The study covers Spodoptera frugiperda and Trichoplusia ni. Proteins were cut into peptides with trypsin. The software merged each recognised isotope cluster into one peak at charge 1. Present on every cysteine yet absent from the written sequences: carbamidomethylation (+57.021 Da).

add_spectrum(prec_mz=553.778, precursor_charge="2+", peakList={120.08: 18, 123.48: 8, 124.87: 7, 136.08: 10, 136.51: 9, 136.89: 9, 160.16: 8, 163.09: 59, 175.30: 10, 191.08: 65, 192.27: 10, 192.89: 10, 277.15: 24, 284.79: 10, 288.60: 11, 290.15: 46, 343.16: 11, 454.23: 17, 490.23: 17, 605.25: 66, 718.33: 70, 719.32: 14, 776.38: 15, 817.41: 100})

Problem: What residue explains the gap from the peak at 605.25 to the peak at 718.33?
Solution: The step is 113.08; leucine or isoleucine (L/I) has residue mass 113.08 and matches it.

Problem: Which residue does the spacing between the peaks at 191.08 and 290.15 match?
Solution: The gap equals 99.07 and corresponds to valine (V), which has a residue mass of 99.07.

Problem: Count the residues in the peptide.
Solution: 9 residues.

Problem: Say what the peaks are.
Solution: 490.23 = y4, 605.25 = y5 +D, 718.33 = y6 +L, 191.08 = b1 +[+43.0058]-F, 290.15 = b2 +V, 817.41 = b7, 163.09 = a1, 120.08 = immonium F

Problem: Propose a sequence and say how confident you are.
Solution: [+43.0058]-FVVLDEADR - 90%

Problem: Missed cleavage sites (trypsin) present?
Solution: No missed cleavages.